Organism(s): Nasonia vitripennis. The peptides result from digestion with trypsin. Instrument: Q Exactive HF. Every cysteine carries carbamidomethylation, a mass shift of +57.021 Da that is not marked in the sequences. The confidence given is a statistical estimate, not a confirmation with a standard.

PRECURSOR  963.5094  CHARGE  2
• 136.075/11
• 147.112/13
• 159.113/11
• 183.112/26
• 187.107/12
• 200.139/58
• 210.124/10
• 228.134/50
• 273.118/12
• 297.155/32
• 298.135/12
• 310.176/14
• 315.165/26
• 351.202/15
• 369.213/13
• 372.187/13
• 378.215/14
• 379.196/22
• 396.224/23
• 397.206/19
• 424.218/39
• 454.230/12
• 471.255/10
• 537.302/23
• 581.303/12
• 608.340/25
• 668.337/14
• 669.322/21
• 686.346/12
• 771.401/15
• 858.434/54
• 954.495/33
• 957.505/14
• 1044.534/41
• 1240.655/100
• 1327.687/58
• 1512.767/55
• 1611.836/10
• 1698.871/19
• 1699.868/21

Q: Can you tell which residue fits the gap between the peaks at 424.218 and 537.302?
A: The spacing of 113.084 matches leucine or isoleucine (L/I), whose residue mass is 113.084.

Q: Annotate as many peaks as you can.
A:
ion	m/z
y(1) +K	147.112
y(2) +Y	310.176
y(3) +N	424.218
y(4) +I	537.302
y(5) +A	608.340
y(6) +Y	771.401
y(7) +S	858.434
y(8) +V	957.505
y(9) +S	1044.534
y(11) +PV	1240.655
y(12) +S	1327.687
y(14) +GQ	1512.767
y(15) +V	1611.836
y(16) +S	1698.871
b(2) +QV	228.134
b(3) +S	315.165
b(5) +VG	471.255
b(7) +QS	686.346
b(2)-H2O	210.124
b(3)-H2O	297.155
b(4)-H2O	396.224
b(4)-NH3	397.206
b(5)-NH3	454.230
b(6)-H2O	581.303
b(7)-H2O	668.337
b(7)-NH3	669.322
a(2)	200.139
prec-H2O²⁺	954.495
int. VS-CO	159.113
int. VS	187.107
int. GQS	273.118
int. SVGQ	372.187
imm(Y)	136.075
y(16)+i	1699.868

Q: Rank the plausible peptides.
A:
1. QVSVGQSPVSVSYAINYK (0.90)

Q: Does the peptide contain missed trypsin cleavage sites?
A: No missed sites.

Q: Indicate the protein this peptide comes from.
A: Major facilitator superfamily associated domain-containing protein (A0A7M7T6B8), residues 383 to 400 (shared; other genes: 4).

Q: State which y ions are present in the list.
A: y1, y2, y3, y4, y5, y6, y7, y8, y9, y11, y12, y14, y15 and y16.